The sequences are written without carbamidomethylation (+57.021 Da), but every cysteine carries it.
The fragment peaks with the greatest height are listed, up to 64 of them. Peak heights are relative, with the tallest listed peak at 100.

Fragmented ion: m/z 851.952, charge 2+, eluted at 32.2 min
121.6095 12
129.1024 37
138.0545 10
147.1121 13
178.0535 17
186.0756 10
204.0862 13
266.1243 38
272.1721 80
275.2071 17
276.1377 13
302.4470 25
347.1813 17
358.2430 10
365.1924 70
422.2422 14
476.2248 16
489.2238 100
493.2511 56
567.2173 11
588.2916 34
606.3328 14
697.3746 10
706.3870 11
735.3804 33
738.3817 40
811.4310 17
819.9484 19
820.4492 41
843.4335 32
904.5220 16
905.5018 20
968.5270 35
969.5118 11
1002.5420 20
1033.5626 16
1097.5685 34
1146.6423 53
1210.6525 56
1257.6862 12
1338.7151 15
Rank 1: LNHQLEGLTFQM[+15.9949]KK (almost certain, 99%)
Formula: C75H123N21O22S | Calculated monoisotopic mass: 1701.8872 Da | Bonds covered: 10 of 13 | Source protein: Apolipoprotein A-IV (APOA4, P06727) | Observed mass: 1701.889 Da | Residues the ladder does not order: L1-N2, G7-L8, F10-Q11
Assigned peaks:
  147.1121 y1
  275.2071 y2
  422.2422 y3
  697.3746 y5
  968.5270 y8
  1097.5685 y9
  1210.6525 y10
  1338.7151 y11
  738.3817 y12++
  365.1924 b3
  493.2511 b4
  606.3328 b5
  735.3804 b6
  905.5018 b8
  129.1024 y1-H2O
  358.2430 y3-CH4SO
  904.5220 y8-CH4SO
  1033.5626 y9-CH4SO
  706.3870 y12-CH4SO++
  347.1813 b3-H2O
  476.2248 b4-NH3
  819.9484 prec-CH4SO++
  843.4335 prec-NH3++
  266.1243 int(HQ)
  276.1377 int(M[+15.9949]K)

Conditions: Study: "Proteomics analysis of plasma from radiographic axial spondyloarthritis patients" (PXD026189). Biological source: Homo sapiens. Digestion was done with trypsin. Data acquired on Q Exactive HF.